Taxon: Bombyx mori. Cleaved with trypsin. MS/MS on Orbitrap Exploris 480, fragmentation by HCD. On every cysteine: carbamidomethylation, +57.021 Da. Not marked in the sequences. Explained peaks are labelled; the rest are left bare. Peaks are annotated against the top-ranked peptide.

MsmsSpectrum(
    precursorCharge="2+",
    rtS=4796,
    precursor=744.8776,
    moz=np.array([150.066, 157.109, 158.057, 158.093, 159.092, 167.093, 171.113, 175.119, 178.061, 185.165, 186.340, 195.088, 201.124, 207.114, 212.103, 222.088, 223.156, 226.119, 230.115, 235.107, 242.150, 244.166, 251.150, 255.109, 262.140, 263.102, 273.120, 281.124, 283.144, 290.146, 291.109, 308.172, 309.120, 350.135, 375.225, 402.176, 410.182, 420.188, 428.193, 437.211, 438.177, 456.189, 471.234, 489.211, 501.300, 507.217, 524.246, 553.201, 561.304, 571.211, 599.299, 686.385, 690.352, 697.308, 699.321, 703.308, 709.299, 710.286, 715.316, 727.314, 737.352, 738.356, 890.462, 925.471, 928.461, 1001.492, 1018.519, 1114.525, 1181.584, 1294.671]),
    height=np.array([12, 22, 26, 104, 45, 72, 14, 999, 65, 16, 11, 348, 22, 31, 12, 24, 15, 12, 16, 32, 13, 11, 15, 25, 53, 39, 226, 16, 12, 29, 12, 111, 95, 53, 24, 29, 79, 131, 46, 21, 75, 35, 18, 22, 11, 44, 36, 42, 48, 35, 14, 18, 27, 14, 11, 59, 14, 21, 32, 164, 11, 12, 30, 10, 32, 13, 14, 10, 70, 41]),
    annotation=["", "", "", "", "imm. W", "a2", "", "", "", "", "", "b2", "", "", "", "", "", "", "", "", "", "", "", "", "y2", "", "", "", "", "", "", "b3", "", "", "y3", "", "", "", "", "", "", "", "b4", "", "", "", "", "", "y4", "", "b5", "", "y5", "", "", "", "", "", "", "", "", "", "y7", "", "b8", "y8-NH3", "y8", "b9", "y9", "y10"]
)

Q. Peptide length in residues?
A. 12 amino acid residues.

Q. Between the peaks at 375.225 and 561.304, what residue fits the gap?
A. Taking the difference yields 186.079, in agreement with tryptophan (W), residue mass 186.079.

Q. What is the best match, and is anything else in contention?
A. {"GHIYQSIEWLDK": "99%"}

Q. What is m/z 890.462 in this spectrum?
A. m/z 890.462 corresponds to y7, i.e. the last 7 residues (SIEWLDK), charge 1+.

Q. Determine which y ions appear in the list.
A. y2, y3, y4, y5, y7, y8, y9 and y10.

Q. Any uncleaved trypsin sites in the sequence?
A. None present.

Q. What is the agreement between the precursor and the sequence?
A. The calculated m/z equals 744.8777; accordingly, the error equals -0.2 ppm.